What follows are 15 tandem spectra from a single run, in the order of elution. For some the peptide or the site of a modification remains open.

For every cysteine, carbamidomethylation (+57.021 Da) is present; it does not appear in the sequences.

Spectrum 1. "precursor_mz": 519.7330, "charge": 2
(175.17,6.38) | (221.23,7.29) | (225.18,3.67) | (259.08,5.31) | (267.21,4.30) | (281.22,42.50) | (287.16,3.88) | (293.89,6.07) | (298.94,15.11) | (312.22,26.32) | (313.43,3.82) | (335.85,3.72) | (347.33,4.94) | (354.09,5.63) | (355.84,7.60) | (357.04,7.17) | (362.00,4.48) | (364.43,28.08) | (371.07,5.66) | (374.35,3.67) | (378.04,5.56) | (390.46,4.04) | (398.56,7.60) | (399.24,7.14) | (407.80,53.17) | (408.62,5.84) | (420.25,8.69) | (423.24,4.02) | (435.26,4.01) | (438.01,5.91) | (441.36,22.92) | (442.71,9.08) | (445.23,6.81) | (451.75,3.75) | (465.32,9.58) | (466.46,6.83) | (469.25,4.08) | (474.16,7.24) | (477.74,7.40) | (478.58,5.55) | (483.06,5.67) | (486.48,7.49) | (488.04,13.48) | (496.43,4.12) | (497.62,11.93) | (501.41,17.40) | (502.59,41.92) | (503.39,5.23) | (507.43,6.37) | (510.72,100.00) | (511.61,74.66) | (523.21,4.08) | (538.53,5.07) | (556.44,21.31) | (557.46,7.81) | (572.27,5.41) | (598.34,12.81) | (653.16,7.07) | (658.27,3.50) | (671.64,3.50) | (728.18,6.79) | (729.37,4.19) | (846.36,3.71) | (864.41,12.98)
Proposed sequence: [-17.0265]-QLSGNDEHR (0.55)
Peak identities:
175.17 y1
225.18 b2
312.22 y2 or b3
364.43 y6++
407.80 y7++
423.24 y3-H2O
441.36 y3
465.32 b5-H2O
510.72 precursor-H2O++
556.44 y4
557.46 y4 isotope
598.34 b6
846.36 b8-H2O
864.41 b8

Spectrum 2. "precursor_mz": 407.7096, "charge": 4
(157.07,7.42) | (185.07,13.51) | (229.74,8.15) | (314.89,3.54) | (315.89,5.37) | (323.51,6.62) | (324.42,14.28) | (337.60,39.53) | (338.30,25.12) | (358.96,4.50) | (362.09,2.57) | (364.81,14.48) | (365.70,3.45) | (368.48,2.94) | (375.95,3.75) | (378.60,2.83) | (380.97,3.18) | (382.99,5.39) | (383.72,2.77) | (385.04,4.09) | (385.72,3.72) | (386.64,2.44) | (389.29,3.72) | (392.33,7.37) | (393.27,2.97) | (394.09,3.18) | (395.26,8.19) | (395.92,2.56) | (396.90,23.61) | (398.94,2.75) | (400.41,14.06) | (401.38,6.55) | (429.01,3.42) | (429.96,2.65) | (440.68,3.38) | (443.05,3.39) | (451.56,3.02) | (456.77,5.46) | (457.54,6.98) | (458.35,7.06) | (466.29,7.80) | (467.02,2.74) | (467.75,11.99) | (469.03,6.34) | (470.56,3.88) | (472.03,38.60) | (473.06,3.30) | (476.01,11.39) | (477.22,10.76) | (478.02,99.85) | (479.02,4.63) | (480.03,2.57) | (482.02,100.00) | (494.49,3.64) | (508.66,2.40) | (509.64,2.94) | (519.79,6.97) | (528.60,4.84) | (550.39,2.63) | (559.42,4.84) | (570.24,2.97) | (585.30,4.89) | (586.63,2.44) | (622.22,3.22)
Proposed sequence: unassigned

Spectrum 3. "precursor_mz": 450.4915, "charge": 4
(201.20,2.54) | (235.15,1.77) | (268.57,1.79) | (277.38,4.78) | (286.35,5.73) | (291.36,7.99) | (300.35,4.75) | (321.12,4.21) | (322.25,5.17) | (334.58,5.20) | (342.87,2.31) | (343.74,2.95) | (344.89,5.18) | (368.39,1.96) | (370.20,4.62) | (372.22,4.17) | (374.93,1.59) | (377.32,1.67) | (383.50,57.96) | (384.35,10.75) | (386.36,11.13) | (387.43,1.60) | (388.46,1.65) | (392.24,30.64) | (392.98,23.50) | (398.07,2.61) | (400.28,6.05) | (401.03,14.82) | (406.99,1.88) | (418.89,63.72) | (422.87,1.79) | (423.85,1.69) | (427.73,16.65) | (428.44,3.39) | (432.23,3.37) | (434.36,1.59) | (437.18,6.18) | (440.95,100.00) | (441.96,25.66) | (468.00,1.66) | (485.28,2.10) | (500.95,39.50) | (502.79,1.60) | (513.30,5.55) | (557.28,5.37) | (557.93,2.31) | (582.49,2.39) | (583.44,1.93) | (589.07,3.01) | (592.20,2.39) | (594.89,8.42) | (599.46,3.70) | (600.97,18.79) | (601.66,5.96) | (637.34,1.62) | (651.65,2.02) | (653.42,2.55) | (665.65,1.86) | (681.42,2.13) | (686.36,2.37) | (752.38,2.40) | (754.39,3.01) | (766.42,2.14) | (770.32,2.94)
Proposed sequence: QKGEGVSLYAPSHGLQK (0.98)
Peak identities:
400.28 b8++
401.03 y11+++
418.89 y8++
500.95 y9++
599.46 b6
600.97 y11++
686.36 b7
766.42 y7

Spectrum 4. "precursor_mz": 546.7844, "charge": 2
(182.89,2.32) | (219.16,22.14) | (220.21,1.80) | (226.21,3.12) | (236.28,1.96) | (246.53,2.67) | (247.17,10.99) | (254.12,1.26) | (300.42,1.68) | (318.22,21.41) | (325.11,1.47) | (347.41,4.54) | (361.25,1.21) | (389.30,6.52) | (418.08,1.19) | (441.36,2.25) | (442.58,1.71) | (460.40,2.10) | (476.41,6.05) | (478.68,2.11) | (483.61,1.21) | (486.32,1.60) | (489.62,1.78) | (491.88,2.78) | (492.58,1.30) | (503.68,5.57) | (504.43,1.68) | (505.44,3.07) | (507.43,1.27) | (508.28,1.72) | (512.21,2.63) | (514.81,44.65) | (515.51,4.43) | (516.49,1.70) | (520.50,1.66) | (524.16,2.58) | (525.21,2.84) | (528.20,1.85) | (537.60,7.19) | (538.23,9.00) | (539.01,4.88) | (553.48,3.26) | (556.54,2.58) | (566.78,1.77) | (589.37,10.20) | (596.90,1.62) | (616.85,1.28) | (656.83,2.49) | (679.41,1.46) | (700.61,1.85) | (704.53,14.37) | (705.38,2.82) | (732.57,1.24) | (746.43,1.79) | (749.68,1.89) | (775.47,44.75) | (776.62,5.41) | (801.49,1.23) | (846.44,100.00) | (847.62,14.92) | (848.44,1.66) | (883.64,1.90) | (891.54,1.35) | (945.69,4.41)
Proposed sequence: not identified

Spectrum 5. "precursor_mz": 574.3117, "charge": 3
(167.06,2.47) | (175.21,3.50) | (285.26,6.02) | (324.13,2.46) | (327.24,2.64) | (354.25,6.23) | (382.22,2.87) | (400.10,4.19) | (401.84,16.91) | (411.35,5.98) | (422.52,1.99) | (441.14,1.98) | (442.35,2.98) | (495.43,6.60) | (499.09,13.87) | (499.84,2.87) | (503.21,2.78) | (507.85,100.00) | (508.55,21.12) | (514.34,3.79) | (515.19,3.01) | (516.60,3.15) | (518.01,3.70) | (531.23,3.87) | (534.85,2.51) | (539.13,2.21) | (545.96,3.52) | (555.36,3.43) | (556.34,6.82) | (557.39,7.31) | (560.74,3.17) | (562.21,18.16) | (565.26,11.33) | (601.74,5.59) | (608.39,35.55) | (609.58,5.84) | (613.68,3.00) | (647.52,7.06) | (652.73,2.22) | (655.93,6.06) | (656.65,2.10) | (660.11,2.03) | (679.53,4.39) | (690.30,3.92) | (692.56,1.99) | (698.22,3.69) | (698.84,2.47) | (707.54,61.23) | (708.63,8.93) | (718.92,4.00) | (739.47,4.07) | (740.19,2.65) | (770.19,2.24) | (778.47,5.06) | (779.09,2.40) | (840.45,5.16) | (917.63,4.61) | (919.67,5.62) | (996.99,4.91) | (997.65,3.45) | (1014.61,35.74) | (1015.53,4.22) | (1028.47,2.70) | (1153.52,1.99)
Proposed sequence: none found

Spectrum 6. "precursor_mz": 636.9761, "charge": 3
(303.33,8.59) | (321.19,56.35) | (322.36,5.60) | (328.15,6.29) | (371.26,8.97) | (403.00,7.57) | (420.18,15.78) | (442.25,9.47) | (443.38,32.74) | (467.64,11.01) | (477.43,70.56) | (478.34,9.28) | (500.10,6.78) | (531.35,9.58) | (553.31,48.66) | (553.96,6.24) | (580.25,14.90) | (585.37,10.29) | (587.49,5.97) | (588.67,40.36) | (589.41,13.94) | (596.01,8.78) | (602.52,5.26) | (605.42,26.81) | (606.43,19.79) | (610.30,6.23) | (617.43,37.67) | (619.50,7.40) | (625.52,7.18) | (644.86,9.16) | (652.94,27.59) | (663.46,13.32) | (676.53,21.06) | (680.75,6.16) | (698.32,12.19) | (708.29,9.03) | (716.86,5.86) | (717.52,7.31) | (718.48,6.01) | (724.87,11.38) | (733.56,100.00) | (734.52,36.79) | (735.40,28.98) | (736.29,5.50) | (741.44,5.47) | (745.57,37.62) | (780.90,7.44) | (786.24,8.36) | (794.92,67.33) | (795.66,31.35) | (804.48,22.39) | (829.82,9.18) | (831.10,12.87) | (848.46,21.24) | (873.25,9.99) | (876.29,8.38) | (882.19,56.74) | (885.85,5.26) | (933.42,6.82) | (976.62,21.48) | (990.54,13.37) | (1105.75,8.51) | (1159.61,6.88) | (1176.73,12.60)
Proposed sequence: no reliable match

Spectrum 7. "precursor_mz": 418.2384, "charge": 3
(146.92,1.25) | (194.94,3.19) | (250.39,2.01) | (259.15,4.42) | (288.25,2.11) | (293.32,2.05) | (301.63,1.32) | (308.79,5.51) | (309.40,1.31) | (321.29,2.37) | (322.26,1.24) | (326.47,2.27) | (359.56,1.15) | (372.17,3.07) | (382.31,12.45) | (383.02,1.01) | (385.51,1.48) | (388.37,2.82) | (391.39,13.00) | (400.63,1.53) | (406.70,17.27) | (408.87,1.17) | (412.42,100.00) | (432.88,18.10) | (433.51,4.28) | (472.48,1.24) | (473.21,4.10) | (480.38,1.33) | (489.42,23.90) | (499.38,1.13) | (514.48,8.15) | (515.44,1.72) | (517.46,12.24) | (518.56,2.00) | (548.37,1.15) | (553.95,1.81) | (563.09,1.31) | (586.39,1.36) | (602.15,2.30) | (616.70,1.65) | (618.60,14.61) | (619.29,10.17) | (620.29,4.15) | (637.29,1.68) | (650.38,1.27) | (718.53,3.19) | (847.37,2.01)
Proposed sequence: QM[+15.9949]LTFVEIKK (0.99)
Peak identities:
308.79 y5++
372.17 b3-NH3
382.31 y6++
388.37 y3
412.42 precursor-H2O+++
432.88 y7++
473.21 b4-NH3
489.42 y8++
517.46 y4
518.56 y4 isotope
619.29 b5-H2O

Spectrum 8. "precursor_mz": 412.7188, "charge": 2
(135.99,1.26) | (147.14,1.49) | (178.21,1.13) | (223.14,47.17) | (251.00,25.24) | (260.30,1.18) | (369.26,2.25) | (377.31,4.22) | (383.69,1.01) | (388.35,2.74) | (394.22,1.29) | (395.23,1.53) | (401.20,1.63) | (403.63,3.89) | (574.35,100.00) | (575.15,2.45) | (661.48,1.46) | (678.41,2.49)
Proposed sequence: no reliable match

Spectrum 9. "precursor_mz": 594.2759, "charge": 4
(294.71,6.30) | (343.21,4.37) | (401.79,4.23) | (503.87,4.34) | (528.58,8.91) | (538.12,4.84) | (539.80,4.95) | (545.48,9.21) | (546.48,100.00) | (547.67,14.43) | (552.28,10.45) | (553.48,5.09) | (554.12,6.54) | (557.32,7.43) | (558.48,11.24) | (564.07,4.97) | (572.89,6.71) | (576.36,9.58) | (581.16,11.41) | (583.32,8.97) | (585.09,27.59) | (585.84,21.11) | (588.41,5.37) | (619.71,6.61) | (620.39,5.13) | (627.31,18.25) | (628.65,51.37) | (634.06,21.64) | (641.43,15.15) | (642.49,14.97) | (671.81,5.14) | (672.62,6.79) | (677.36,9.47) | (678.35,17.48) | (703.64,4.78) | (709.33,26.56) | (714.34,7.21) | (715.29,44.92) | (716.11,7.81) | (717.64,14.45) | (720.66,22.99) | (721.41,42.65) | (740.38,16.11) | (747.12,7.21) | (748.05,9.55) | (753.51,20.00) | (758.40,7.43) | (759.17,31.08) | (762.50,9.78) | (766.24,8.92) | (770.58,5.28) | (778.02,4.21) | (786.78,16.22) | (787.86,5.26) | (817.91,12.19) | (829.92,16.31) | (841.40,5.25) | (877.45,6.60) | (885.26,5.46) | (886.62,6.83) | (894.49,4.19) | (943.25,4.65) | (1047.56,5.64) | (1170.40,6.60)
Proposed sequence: no reliable match

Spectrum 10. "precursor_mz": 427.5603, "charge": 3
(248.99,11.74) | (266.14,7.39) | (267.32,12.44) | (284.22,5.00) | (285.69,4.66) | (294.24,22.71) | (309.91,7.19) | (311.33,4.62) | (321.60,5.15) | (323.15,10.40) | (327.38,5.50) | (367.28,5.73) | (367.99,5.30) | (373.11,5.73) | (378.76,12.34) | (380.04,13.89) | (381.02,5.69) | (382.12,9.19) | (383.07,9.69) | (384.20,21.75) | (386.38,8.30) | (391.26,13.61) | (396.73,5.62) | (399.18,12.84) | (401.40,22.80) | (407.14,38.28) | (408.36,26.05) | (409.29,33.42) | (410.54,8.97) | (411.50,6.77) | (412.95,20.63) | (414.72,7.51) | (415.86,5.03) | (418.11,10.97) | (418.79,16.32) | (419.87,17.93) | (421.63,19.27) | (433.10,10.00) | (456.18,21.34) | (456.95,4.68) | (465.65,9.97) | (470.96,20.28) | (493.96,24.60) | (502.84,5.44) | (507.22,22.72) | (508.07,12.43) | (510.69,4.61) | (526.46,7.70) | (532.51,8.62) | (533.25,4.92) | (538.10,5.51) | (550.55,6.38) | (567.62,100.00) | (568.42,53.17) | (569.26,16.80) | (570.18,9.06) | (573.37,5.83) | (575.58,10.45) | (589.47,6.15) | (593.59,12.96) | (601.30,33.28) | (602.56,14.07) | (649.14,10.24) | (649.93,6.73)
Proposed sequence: unassigned

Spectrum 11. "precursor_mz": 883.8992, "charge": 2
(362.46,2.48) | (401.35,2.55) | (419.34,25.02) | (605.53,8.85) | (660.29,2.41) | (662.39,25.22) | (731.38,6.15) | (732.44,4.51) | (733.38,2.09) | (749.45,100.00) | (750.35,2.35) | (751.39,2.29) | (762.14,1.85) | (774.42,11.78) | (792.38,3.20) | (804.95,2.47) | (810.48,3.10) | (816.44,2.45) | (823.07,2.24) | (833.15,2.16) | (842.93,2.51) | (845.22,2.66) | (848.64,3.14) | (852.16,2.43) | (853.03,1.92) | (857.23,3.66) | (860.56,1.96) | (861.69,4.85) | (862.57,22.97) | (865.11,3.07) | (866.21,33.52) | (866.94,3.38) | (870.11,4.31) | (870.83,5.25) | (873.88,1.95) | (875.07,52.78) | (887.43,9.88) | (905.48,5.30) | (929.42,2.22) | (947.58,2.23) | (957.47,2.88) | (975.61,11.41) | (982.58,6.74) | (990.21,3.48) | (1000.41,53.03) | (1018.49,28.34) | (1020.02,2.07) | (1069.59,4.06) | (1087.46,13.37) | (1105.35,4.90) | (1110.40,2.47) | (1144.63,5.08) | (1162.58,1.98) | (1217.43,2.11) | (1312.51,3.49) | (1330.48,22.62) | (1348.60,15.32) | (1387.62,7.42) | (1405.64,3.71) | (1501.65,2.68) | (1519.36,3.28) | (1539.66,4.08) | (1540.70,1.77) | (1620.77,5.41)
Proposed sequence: no confident match

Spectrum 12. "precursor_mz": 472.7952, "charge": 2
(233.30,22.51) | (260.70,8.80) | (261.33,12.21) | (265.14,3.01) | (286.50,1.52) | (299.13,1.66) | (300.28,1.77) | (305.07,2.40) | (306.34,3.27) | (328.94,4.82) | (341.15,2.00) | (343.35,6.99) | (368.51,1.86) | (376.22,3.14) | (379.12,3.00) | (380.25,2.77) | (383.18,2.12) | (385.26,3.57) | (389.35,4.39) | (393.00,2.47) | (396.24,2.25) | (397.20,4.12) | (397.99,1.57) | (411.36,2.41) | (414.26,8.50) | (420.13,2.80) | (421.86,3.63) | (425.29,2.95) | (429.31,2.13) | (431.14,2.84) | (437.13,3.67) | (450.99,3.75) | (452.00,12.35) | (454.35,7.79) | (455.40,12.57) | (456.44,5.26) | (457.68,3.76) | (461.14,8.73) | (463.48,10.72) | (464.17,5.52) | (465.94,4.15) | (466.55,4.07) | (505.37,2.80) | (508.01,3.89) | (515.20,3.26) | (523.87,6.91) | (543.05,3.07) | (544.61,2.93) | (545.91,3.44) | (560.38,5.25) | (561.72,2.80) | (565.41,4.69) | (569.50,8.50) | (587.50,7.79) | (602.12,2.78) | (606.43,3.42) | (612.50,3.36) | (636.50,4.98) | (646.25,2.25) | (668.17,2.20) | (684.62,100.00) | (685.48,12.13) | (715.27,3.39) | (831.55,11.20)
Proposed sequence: IFDLLPVK (0.65)
Peak identities:
233.30 a2
261.33 b2
343.35 y3
376.22 b3
569.50 y5
684.62 y6
685.48 y6 isotope
831.55 y7

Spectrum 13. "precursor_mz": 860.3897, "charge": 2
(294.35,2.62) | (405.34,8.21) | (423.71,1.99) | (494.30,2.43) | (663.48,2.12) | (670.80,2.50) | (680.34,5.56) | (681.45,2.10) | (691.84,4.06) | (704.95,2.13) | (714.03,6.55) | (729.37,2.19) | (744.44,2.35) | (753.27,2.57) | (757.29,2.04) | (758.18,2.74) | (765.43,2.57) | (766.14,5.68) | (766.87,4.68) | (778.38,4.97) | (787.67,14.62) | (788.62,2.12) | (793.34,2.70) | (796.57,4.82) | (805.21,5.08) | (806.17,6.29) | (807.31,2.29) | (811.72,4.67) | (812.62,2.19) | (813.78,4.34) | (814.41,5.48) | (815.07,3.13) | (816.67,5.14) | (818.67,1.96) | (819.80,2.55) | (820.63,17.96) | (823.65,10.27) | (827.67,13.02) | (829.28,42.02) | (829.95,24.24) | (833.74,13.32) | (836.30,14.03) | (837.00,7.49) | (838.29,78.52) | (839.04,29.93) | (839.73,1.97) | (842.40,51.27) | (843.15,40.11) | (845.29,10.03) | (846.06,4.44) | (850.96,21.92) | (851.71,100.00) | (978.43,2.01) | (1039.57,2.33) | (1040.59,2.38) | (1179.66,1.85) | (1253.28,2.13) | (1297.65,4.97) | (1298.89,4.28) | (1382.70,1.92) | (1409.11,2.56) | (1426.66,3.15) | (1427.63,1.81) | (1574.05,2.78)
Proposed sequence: no reliable match

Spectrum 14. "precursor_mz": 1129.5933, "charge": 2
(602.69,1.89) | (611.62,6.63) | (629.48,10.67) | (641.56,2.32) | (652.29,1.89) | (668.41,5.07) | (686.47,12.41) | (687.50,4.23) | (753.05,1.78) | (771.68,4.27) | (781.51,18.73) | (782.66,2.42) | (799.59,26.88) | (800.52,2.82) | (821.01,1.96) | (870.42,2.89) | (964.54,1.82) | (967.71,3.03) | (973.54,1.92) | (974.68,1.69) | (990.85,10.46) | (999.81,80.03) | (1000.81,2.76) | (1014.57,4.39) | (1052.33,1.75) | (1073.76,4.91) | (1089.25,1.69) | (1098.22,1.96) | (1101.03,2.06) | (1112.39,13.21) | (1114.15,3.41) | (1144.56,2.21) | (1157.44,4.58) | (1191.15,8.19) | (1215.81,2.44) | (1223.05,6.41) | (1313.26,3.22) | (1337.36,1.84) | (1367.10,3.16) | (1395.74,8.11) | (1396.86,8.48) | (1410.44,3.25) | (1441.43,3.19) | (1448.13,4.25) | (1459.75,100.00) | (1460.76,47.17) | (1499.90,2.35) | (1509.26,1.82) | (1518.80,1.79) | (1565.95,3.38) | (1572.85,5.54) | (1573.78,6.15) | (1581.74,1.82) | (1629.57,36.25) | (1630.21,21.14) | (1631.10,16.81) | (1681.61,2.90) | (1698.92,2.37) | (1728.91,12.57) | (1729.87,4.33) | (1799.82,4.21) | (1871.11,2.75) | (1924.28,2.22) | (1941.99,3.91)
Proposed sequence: IFPTAVGLPM[+15.9949]ELSYYTAAVAK (0.98)
Peak identities:
629.48 b6
668.41 b7-H2O
686.47 b7
687.50 b7 isotope
771.68 a8
781.51 b8-H2O
782.66 b8-H2O isotope
799.59 b8
800.52 b8 isotope
973.54 y9
990.85 y19-H2O++
999.81 y19++
1215.81 y11
1459.75 y13
1460.76 y13 isotope
1572.85 y14
1573.78 y14 isotope
1698.92 b15
1728.91 y16
1729.87 y16 isotope
1871.11 b17
1941.99 b18

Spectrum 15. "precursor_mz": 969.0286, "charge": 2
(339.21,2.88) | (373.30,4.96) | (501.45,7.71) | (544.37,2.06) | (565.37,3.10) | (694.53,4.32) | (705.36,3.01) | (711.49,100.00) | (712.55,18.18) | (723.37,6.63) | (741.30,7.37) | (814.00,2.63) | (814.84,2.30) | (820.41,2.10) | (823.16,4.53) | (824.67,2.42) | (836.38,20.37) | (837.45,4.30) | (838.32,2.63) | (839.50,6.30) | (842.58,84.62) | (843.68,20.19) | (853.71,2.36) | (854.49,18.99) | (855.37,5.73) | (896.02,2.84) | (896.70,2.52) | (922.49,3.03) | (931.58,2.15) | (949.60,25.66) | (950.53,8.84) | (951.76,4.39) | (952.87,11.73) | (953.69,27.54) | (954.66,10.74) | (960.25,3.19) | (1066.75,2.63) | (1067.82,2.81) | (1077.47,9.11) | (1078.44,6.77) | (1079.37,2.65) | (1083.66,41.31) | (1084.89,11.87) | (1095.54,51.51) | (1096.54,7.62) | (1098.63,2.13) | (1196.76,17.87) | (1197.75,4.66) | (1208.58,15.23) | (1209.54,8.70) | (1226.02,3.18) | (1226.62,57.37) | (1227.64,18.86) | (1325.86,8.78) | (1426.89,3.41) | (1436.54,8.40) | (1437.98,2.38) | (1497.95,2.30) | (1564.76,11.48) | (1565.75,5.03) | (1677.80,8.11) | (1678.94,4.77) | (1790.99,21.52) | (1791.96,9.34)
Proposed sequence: YEFATEILQMPIQLLK (0.99)
Peak identities:
373.30 y3
501.45 y4
694.53 y6-NH3
711.49 y6
712.55 y6 isotope
723.37 b6-H2O
741.30 b6
814.00 y14-H2O++
823.16 y14++
824.67 y7-H2O
836.38 b7-H2O
837.45 b7-H2O isotope
842.58 y7
843.68 y7 isotope
854.49 b7
855.37 b7 isotope
949.60 b8-H2O
950.53 b8-H2O isotope
960.25 precursor-H2O++
1066.75 y9-NH3
1077.47 b9-H2O
1083.66 y9
1095.54 b9
1096.54 b9 isotope
1196.76 y10
1197.75 y10 isotope
1208.58 b10-H2O
1226.62 b10
1227.64 b10 isotope
1325.86 y11
1426.89 y12
1497.95 y13
1564.76 b13
1565.75 b13 isotope
1677.80 b14
1678.94 b14 isotope
1790.99 b15
1791.96 b15 isotope

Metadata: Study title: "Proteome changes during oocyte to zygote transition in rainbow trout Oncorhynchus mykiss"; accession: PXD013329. In terms of species, the sample is from Oncorhynchus mykiss. The study measures proteome changes in rainbow trout eggs across the oocyte-to-zygote transition using label-free quantification. Eggs from six females were sampled unfertilized and at 50 min, 200 min and 15 h after fertilization. Eggs bead-pulverized in 1% SDS; 100 µg protein run briefly into SDS-PAGE, lanes cut, reduced, alkylated, trypsin in-gel digested; nanoLC C18 60 min gradient, Orbitrap top-4 data-dependent acquisition. Conditions of this sample: material: egg; extract: 1% SDS lysate, in-gel trypsin digest. The digesting enzyme was trypsin. Instrument used: LTQ Orbitrap Elite. Fragmentation used: CID. Fragment masses are of low resolution, good to about 0.5 m/z.